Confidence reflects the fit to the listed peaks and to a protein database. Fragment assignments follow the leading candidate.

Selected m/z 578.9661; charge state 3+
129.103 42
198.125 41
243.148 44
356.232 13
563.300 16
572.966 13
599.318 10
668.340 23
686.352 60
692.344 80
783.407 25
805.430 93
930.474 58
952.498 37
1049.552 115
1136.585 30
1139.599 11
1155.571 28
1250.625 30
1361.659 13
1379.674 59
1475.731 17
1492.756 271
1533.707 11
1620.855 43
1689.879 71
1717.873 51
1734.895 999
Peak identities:
563.300,y4
692.344,y5 +E
805.430,y6 +I
952.498,y7 +F
1049.552,y8 +P
1136.585,y9 +S
1250.625,y10 +N
1379.674,y11 +E
1492.756,y12 +L
1620.855,y13 +K
243.148,b2 +(cam)-GK
356.232,b3 +L
599.318,b5 +EN
686.352,b6 +S
783.407,b7 +P
930.474,b8 +F
129.103,y1-H2O
1361.659,y11-H2O
1475.731,y12-NH3
668.340,b6-H2O
1155.571,b10-NH3
572.966,precursor-H2O+++
1734.895,precursor
Best hit: (cam)-GKLENSPFIEQC(cam)KK (weak, 55%); or GK(cam)LENSPFIEQC(cam)KK (very weak, 30%)

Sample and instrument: The sample was sourced from Diplonema papillatum. Sample details: strain: ATCC 50162; material: cells; medium: ocean salt medium with 1% horse serum and 0.04% yeast extract; time: late exponential phase. Proteins were subjected to digestion with trypsin. Instrument used: LTQ Orbitrap Elite. Charge deconvolution was applied to those fragments whose charge was readable.